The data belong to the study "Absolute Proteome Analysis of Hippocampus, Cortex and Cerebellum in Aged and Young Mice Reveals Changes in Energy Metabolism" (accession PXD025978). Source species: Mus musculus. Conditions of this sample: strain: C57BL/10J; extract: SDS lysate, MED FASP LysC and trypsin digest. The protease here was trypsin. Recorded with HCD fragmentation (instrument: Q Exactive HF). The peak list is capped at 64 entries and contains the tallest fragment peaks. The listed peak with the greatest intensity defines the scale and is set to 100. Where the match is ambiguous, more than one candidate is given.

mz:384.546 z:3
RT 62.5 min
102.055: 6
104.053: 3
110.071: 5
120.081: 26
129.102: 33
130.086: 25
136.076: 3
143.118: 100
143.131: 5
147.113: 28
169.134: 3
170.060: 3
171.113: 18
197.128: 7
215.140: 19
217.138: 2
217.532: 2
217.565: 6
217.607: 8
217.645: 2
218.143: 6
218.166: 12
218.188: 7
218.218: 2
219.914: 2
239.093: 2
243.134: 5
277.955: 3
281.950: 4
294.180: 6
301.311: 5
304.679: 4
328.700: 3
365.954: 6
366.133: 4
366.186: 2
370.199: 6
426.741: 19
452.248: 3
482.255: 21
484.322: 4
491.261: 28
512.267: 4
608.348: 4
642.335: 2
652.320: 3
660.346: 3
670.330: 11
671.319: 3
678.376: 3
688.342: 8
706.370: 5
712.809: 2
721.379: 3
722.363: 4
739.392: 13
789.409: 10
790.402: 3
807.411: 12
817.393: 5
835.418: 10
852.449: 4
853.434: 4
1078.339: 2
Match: GLELMRASFK (firm)
Chemical formula: C51H86N14O14S
Intensity explained: 65%
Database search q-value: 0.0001
Protein match: Girdin (Ccdc88a, Q5SNZ0)
Position in protein: 740-749
Peak labels:
E immonium	102.055
M immonium	104.053
F immonium	120.081
y1-18	129.102
y1-17	130.086
a2	143.118
y1	147.113
b2	171.113
int. LE-28	215.140
int. LE	243.134
y2	294.180
y5^2	304.679
y6^2	370.199
y7^2	426.741
y4	452.248
y8-18^2	482.255
y8^2	491.261
y5	608.348
y6-18	721.379
y6-17	722.363
y6	739.392